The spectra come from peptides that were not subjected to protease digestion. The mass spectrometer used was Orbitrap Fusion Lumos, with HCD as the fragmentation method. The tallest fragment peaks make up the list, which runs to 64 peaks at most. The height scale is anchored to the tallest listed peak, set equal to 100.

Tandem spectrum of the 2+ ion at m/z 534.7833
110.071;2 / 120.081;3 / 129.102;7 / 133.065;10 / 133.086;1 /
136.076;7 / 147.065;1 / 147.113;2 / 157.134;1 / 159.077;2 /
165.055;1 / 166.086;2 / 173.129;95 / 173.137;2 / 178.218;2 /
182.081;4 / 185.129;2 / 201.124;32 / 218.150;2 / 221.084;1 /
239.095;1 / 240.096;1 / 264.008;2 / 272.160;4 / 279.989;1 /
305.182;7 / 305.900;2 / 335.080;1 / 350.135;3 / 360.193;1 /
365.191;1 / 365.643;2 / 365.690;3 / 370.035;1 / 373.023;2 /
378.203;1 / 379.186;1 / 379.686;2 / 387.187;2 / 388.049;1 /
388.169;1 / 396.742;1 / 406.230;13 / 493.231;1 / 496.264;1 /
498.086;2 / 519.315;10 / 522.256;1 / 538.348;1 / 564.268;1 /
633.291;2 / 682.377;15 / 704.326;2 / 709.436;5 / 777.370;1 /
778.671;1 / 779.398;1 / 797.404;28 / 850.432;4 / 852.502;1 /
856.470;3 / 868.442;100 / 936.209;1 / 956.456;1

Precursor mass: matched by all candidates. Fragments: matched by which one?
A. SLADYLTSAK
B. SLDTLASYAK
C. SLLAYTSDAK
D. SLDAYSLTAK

A (SLADYLTSAK). Count of matched b and y ions: 11 for A, 4 for B, 4 for C and 7 for D.

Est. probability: 99%
What each peak is: 129.102: y1-H2O, 136.076: imm Y, 147.113: y1, 157.134: int(LA-CO), 159.077: int(SA), 173.129: a2, 185.129: int(LA), 201.124: b2, 218.150: y2, 272.160: b3, 305.182: y3, 350.135: int(ADY), 360.193: int(YLT-H2O), 378.203: int(YLT), 387.187: b4, 406.230: y4, 493.231: int(DYLT), 519.315: y5, 682.377: y6, 779.398: y7-H2O, 797.404: y7, 850.432: y8-H2O, 868.442: y8